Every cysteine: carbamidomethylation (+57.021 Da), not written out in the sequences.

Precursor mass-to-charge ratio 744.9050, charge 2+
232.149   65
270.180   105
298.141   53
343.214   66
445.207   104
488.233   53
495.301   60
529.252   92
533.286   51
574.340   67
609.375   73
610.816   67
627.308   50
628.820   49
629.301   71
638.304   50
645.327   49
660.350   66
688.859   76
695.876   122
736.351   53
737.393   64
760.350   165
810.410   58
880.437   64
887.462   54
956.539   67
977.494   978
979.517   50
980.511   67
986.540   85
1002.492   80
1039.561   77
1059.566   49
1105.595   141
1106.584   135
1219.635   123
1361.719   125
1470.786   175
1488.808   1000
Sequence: VAVNKPAEFTVDAK [highly likely]
PTMs: none; Calculated mass: 1487.7984 Da; Matched intensity: 59%; Protein match: Filamin-A (Flna, Q8BTM8); Residues: 687-700; Neutral mass: 1487.795 Da; Peptide ends: one end was not made by the enzyme; Order not shown by the fragments: V1-V3, A7-F9, T10-K14
Peak annotations: b3 (270.180), int PAE (298.141), int PAEF (445.207), b5-NH3 (495.301), y5 (533.286), b6 (609.375), int PAEFTV (645.327), y8 (880.437), b9 (956.539), y9 (977.494), b10-H2O (1039.561), y10 (1105.595), y11 (1219.635), p (1488.808)

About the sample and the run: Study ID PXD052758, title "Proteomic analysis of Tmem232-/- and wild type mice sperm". Species of origin: Mus musculus. Recorded for this sample: material: sperm from caudal epididymis; time: 8 weeks old; multiplexed genotypes: Tmem232 knockout and wild type. Digestion protease: trypsin. The spectra were recorded on timsTOF Pro. Note that fragments of known charge are reported as if singly charged.